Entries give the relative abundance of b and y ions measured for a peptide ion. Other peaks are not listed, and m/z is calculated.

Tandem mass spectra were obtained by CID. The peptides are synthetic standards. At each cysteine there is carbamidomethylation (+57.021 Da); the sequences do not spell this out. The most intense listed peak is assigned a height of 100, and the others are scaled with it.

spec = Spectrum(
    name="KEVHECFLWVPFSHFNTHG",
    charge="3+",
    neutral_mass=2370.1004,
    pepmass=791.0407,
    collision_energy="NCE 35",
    ions=[(1043.4694,100,"y9"),(1043.4979,100,"b8"),(664.8122,64,"y11^2"),(664.8264,64,"b10^2"),(522.2383,53,"y9^2"),(522.2526,53,"b8^2"),(615.2922,42,"b9^2"),(1328.6171,25,"y11"),(1328.6456,25,"b10"),(571.7725,12,"y10^2"),(494.2722,9,"b4"),(1142.5377,8,"y10"),(1057.4886,8,"y17^2"),(1080.0120,8,"b17^2"),(946.4166,7,"y8"),(712.3162,6,"y6"),(713.3528,6,"b11^2"),(799.3482,6,"y7"),(1229.5771,6,"b9"),(575.2573,5,"y5"),(972.4667,4,"b15^2"),(1029.4882,4,"b16^2"),(1007.9545,4,"y16^2"),(939.4250,3,"y15^2"),(930.4138,3,"b7"),(830.4030,3,"b13^2"),(400.1777,3,"y7^2"),(623.3148,3,"b5"),(1122.0100,3,"y18^2"),(874.9037,2,"y14^2"),(898.9325,2,"b14^2"),(721.3542,2,"y12^2"),(357.2133,2,"b3"),(428.1888,2,"y4"),(473.7119,2,"y8^2"),(356.6617,2,"y6^2"),(783.3454,1,"b6"),(258.1448,1,"b2"),(465.7105,1,"b7^2"),(314.1459,1,"y3"),(392.1763,1,"b6^2"),(288.1323,1,"y5^2"),(312.1610,1,"b5^2"),(1572.7667,1,"b12"),(1659.7988,1,"b13"),(1148.5415,1,"b18^2"),(1441.7012,1,"y12")]
)

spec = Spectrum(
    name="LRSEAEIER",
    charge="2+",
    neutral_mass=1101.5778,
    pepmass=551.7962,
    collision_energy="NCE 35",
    ions=[(928.4734,100,"b8"),(833.4000,70,"y7"),(686.3468,62,"b6"),(417.2036,39,"y7^2"),(417.2456,39,"y3"),(617.3253,36,"y5"),(486.2671,35,"b4"),(175.1190,30,"y1"),(799.4308,27,"b7"),(495.2542,14,"y8^2"),(746.3679,13,"y6"),(270.1924,11,"b2"),(400.2191,6,"b7^2"),(557.3042,4,"b5"),(304.1616,4,"y2"),(357.2245,4,"b3"),(546.2882,4,"y4"),(464.7404,2,"b8^2"),(343.6770,1,"b6^2"),(989.5010,1,"y8"),(309.1663,1,"y5^2"),(279.1557,1,"b5^2")]
)

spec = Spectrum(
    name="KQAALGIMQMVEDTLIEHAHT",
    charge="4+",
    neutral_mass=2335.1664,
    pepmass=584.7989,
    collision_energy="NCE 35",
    ions=[(465.8906,100,"y12^3"),(632.8120,47,"y11^2"),(698.3323,43,"y12^2"),(762.3616,42,"y13^2"),(552.2570,39,"y14^3"),(827.8818,31,"y14^2"),(682.4246,27,"b7"),(569.3406,20,"b6"),(471.2655,17,"b9^2"),(536.7857,17,"b10^2"),(465.2205,16,"y4"),(508.5768,11,"y13^3"),(512.3191,8,"b5"),(813.4651,8,"b8"),(407.2362,7,"b8^2"),(518.7565,6,"y9^2"),(341.7159,6,"b7^2"),(399.2350,5,"b4"),(461.2431,4,"y8^2"),(608.9588,4,"y16^3"),(739.7100,4,"b20^3"),(820.4312,4,"y7"),(912.9346,3,"y16^2"),(422.2104,3,"y11^3"),(707.3471,3,"y6"),(941.5237,2,"b9"),(646.6535,2,"y17^3"),(936.4839,2,"b17^2"),(650.8412,2,"b12^2"),(594.2631,2,"y5"),(708.3547,2,"b13^2"),(758.8785,1,"b14^2"),(884.4238,1,"y15^2"),(815.4206,1,"b15^2"),(694.0116,1,"y19^3"),(694.0237,1,"b19^3"),(389.1877,1,"y10^3"),(354.1772,1,"y6^2"),(921.4789,1,"y8"),(233.1139,1,"y4^2"),(1040.5137,1,"y19^2"),(1040.5319,1,"b19^2"),(670.3325,1,"y18^3"),(670.3447,1,"b18^3"),(969.4766,1,"y17^2"),(736.6978,1,"y20^3"),(200.1212,1,"b4^2"),(871.9626,1,"b16^2"),(1072.5642,1,"b10"),(346.1735,1,"y9^3"),(1036.5059,1,"y9"),(257.1244,1,"y2"),(257.1608,1,"b2"),(285.1739,1,"b6^2"),(274.1486,1,"y7^3"),(1165.5483,1,"y10")]
)